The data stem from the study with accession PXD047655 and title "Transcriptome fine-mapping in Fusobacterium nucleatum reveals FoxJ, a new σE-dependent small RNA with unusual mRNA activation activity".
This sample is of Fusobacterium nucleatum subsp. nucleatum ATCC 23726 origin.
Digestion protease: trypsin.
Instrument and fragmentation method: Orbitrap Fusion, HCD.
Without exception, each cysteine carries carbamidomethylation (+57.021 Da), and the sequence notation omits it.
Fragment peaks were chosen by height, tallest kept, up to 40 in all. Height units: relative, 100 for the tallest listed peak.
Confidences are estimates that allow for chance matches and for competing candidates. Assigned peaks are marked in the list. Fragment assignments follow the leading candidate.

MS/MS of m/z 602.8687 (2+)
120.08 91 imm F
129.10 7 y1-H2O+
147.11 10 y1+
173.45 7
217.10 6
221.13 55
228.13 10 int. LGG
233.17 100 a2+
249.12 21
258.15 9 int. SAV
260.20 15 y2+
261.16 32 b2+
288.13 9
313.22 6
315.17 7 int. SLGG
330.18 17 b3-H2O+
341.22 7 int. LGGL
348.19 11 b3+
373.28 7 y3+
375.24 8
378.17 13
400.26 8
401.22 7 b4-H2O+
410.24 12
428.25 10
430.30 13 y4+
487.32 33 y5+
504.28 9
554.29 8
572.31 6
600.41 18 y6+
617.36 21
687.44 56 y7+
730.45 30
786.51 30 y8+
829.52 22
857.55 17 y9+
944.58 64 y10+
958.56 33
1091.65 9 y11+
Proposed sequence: LFSAVSLGGLLK
Confidence: almost certain, 99%
Could also be: none in contention
Modified residues: none
Calculated monoisotopic mass: 1203.7227 Da
Mass error: +0.1 ppm
Protein's organism: Fusobacterium nucleatum
Neutral mass: 1203.723 Da
Residues the ladder does not order: none